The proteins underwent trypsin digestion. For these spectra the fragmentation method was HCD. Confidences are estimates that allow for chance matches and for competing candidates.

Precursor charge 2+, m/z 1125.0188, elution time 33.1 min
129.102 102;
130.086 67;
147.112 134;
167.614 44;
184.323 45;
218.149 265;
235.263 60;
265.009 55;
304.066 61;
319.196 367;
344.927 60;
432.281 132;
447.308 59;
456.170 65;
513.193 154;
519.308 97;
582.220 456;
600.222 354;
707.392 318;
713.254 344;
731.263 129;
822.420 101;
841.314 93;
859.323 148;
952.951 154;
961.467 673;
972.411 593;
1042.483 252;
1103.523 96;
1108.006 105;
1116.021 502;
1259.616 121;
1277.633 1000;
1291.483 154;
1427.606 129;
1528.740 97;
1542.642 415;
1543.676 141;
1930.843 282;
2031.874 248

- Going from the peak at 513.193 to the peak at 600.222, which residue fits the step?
  The match is serine (S): gap 87.029, residue mass 87.032.

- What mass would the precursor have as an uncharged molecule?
  The value is 2248.023 Da, the product of (m/z − 1.00728) and 2.

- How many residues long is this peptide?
  21 residues in total.

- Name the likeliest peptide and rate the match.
  [Gln->pyro-Glu]-QTDQGSMQIPSRDDSTSLTAK, 99%

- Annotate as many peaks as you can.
  y1+ (147.112), y2+ (218.149), y3+ (319.196), y4+ (432.281), y5+ (519.308), y7+ (707.392), y8+ (822.420), y12+ (1277.633), y18++ (961.467), b4+ (456.170), b5+ (513.193), b6+ (600.222), b7+ (731.263), b8+ (859.323), b9+ (972.411), b13+ (1427.606), b14+ (1542.642), b18+ (1930.843), b19+ (2031.874), y1-H2O+ (129.102), y1-NH3+ (130.086), y12-H2O+ (1259.616), y18-NH3++ (952.951), b6-H2O+ (582.220), b7-H2O+ (713.254), b8-H2O+ (841.314), prec-H2O++ (1116.021)

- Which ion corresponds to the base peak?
  For m/z 1277.633, the assignment is y12+: the last 12 residues (PSRDDSTSLTAK), charge 1+.

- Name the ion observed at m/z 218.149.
  The ion y2+ gives the peak at m/z 218.149; it corresponds to the last 2 residues (AK), charge 1+.

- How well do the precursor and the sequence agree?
  The m/z should be 1125.0212 in theory, so the error is -2.1 ppm.

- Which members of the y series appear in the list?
  y1, y2, y3, y4, y5, y7, y8, y12 and y18.